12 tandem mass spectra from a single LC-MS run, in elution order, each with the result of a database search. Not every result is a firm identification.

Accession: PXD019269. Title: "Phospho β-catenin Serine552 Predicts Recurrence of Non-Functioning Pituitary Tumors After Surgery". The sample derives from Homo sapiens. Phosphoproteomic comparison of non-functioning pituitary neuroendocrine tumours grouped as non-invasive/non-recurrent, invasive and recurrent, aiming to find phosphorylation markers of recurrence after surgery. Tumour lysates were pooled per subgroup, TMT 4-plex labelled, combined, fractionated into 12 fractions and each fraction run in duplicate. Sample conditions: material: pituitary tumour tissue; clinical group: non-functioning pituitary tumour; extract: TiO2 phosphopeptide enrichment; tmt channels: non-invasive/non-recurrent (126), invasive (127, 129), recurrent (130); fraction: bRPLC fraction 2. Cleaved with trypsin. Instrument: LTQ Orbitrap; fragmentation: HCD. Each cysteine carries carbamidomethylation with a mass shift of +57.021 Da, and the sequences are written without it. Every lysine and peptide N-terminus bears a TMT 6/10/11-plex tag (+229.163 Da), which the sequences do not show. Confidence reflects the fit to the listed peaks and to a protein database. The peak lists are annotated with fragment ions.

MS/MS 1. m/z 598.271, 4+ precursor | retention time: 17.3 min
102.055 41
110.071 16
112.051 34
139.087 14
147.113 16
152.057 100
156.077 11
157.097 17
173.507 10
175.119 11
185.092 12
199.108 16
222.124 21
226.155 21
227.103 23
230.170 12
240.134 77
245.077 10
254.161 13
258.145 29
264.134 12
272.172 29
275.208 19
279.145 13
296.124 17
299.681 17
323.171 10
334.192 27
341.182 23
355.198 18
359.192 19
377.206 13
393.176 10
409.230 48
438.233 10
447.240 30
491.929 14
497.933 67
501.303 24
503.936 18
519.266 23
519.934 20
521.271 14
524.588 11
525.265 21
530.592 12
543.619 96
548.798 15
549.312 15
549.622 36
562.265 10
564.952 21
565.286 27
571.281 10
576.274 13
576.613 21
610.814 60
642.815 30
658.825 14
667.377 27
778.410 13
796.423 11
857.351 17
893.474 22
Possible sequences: no confident match
Measured neutral mass: 2389.055 Da

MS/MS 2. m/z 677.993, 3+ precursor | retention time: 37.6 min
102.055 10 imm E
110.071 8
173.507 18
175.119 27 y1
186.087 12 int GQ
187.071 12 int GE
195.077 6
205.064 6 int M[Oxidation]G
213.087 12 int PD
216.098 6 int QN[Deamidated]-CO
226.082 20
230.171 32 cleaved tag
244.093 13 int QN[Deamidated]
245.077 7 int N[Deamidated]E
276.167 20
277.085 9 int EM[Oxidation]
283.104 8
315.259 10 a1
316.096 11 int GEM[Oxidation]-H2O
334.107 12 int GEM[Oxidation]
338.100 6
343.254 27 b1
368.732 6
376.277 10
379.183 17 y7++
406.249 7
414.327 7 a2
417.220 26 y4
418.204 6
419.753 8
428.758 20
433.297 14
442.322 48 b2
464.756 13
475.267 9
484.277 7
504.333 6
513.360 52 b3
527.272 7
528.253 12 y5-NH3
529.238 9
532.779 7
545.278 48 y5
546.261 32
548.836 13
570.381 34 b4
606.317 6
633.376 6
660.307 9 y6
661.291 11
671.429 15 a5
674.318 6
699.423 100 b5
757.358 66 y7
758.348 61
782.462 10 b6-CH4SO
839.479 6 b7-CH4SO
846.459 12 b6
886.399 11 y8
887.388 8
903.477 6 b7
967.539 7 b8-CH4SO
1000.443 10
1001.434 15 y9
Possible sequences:
1. LVAGEM[Oxidation]GQN[Deamidated]EPDQGGQR - 60%
2. LVAGEM[Oxidation]GQNEPDQGGQR with an M+1 precursor - 20%
3. LVAGEM[Oxidation]GQ[Deamidated]NEPDQGGQR - 15%
From protein: 3-hydroxyacyl-CoA dehydrogenase type-2 (HSD17B10, Q99714)
Location: 131-147
Measured neutral mass: 2030.957 Da

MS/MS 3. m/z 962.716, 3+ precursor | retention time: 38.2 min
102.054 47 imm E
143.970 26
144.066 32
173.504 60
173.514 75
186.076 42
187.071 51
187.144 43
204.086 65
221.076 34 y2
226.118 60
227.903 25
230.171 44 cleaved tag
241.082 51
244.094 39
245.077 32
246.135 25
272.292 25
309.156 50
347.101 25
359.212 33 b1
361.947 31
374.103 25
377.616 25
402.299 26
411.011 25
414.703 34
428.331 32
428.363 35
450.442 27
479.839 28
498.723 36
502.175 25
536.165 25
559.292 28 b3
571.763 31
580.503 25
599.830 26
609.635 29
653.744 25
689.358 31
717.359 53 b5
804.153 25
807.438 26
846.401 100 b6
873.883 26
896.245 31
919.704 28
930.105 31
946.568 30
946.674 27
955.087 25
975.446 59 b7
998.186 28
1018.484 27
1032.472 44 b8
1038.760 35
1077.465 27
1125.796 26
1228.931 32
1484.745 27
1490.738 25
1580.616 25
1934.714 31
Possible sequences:
1. EAEGTEEGGEEEDDEEM[Oxidation]DPQTIDS - 70%
2. EAEGTEEGGEEEDDEEMDP[Oxidation]QTIDS - 15%
From protein: Neurosecretory protein VGF (VGF, O15240)
Location: 431-454
Measured neutral mass: 2885.126 Da

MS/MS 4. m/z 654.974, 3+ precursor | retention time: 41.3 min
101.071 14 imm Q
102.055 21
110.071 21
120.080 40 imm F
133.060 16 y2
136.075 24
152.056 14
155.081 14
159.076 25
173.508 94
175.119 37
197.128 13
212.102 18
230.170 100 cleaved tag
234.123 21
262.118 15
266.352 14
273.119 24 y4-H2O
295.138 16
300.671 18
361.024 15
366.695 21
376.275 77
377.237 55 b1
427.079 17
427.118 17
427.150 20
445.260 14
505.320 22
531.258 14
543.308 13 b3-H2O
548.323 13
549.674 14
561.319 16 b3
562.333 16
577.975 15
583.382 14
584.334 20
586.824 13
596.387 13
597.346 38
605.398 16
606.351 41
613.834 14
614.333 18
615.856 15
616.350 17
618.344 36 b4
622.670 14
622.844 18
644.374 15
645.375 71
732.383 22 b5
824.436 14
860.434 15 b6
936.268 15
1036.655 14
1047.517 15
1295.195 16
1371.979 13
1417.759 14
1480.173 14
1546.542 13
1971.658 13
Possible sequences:
1. FPSGNQGGAGPSQGSGGGTGG - 90%
Calculated monoisotopic mass: 1961.9030 Da
From protein: Transitional endoplasmic reticulum ATPase (VCP, P55072)
Location: 773-793
Measured neutral mass: 1961.900 Da
Order not shown by the fragments: P2-S3, G7-T19

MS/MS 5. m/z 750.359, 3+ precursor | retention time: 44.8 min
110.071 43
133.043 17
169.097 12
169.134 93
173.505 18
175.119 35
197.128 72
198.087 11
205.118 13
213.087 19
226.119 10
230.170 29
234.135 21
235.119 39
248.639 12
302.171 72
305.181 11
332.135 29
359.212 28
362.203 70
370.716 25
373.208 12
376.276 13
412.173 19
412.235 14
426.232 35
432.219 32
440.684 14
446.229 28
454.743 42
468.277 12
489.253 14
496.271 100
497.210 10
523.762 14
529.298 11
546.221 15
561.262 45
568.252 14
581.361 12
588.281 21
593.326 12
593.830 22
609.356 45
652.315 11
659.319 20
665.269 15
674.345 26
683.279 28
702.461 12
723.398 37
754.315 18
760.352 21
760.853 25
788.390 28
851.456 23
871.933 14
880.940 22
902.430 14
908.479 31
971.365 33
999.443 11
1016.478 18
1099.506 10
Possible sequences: unidentified
Measured neutral mass: 2248.055 Da

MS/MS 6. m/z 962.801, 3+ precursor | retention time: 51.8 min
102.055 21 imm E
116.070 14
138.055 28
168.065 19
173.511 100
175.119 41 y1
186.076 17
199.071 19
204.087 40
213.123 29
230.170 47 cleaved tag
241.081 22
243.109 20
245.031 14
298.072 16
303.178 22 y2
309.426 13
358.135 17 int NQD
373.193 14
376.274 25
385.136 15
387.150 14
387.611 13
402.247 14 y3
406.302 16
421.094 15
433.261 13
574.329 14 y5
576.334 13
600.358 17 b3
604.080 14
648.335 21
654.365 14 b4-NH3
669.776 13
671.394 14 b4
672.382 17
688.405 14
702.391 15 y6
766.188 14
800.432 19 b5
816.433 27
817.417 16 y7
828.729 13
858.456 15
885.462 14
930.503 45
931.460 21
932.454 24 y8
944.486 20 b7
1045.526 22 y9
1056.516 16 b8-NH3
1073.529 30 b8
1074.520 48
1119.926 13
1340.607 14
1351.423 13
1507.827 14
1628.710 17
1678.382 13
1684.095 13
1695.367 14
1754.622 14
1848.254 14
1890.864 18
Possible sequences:
1. ELQAEGSEPSVNQDQLDN[Deamidated]QATVQR - 75%
2. ELQAEGSEPSVN[Deamidated]QDQLDNQATVQR - 10%
From protein: Guanine nucleotide exchange factor DBS (MCF2L, O15068)
Location: 301-324
Measured neutral mass: 2885.381 Da

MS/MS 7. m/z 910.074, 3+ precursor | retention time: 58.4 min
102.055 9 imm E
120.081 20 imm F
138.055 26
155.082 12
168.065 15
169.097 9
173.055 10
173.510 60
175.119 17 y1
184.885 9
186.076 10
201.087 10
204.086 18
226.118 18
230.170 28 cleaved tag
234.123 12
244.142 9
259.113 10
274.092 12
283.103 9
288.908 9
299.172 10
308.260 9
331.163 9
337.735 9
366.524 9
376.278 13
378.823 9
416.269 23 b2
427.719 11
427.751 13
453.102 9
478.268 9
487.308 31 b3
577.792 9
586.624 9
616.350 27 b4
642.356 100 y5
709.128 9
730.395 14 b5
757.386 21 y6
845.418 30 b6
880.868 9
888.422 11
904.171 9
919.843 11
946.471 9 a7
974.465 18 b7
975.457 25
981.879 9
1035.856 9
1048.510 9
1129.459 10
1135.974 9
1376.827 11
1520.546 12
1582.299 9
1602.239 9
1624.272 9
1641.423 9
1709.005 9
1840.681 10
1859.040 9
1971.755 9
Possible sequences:
1. SVAENDEN[Deamidated]GQAENFSM[Oxidation]DPQLER with an M+2 precursor - 70%
2. SVAENDENGQAEN[Deamidated]FSM[Oxidation]DPQLER with an M+2 precursor - 10%
3. SVAENDENGQ[Deamidated]AENFSM[Oxidation]DPQLER with an M+2 precursor - 5%
From protein: Dynamin-3 (DNM3, Q9UQ16)
Location: 636-657
Measured neutral mass: 2727.200 Da (M+2 peak)

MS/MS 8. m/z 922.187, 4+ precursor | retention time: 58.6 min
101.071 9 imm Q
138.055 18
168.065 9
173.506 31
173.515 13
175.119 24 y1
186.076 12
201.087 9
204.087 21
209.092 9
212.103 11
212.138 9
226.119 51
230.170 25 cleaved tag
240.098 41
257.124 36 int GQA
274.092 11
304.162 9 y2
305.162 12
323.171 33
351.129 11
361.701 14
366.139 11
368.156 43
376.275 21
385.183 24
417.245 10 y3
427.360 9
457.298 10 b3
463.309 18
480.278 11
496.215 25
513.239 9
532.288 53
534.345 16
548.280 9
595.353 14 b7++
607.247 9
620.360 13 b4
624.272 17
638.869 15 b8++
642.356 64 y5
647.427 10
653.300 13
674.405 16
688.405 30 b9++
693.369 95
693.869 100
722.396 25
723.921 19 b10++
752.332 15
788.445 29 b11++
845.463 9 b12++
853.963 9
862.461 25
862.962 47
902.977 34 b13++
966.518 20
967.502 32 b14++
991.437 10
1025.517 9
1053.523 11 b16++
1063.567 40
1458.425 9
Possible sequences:
1. AGVYPDKSVAENDEN[Deamidated]GQAENFSM[Oxidation]DPQLER - 85%
Calculated monoisotopic mass: 3684.7255 Da
From protein: Dynamin-3 (DNM3, Q9UQ16)
Location: 629-657
Measured neutral mass: 3684.719 Da
Order not shown by the fragments: A1-V3, P5-K7, N15-G16, Q17-D24, P25-Q26

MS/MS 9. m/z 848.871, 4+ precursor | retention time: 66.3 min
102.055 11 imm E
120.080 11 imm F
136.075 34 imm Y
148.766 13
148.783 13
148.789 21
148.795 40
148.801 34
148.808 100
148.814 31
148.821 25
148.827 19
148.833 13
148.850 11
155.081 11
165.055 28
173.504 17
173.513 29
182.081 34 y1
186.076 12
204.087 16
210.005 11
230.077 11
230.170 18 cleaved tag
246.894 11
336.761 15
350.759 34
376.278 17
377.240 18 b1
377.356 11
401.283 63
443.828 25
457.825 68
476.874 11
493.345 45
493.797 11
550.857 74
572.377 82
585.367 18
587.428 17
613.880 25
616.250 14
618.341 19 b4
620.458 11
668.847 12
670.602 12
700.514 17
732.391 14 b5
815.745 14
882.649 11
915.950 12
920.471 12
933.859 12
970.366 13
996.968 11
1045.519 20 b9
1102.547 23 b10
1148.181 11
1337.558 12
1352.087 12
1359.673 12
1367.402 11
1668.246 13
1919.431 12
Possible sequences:
1. FPSGNQGGAGPSQGSGGGTGGSVYTEDNDDDLY - 60%
Measured neutral mass: 3391.455 Da

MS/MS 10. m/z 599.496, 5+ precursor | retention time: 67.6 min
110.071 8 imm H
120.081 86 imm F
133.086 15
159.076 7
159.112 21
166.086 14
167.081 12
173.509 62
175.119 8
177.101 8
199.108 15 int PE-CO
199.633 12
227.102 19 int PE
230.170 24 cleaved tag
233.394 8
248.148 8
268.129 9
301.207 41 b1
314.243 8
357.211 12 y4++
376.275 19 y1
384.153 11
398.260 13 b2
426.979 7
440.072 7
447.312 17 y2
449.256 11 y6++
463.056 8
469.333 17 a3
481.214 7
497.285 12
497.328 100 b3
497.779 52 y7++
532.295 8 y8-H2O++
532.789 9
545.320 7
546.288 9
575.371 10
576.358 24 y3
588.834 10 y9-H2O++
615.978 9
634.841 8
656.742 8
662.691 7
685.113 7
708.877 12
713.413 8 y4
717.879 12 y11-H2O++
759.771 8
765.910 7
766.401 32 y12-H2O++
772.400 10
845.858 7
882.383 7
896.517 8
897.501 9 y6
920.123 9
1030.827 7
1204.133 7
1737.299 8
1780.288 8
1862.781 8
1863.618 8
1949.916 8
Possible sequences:
1. APVPS[Phospho]TCSSTFPEELSPPSHQ[Deamidated]AK - 85%
Calculated monoisotopic mass: 2992.4295 Da
From protein: Nuclear mitotic apparatus protein 1 (NUMA1, Q14980)
Location: 154-176
Measured neutral mass: 2992.444 Da
Order not shown by the fragments: P4-S16, P18-S19

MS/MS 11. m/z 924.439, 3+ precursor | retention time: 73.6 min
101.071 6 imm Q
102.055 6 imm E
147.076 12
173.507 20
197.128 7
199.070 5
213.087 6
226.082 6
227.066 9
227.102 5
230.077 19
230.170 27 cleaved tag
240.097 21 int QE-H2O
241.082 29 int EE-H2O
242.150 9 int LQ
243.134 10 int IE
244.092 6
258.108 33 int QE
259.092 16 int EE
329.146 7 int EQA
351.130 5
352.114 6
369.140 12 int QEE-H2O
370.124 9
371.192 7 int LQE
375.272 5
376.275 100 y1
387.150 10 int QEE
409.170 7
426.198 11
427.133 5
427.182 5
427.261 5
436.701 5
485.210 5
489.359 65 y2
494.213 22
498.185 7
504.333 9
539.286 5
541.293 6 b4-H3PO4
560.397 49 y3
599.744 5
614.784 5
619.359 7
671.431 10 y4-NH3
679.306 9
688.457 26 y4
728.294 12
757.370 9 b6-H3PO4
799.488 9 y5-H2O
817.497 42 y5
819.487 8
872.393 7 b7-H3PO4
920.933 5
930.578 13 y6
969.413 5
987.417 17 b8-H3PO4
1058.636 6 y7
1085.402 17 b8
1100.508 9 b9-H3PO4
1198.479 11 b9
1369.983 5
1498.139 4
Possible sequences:
1. GQGS[Phospho]SEDDLQEEEQIEQAIK - 65%
2. GQGSS[Phospho]EDDLQEEEQIEQAIK - 35%
From protein: Secretogranin-2 (SCG2, P13521)
Location: 529-548
Measured neutral mass: 2770.295 Da

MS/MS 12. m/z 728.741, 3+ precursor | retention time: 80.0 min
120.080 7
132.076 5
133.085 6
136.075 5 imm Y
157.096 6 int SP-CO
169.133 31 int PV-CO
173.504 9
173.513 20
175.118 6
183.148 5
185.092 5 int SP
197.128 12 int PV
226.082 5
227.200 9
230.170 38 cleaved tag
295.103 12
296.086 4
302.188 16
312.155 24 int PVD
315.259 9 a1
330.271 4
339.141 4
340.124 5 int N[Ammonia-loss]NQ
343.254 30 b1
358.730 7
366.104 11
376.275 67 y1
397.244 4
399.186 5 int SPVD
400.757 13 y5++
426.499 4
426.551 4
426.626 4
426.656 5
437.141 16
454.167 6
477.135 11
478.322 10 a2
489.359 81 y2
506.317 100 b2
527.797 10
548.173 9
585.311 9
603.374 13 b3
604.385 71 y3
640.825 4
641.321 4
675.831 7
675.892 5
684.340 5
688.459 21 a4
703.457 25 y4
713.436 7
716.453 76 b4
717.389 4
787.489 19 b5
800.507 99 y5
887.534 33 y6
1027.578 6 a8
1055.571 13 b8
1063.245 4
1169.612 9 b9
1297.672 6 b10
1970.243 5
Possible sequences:
1. LYPIANGN[Ammonia-loss]NQSPVDIK - 40%
2. LYPIAN[Ammonia-loss]GNNQSPVDIK - 30%
Measured neutral mass: 2183.201 Da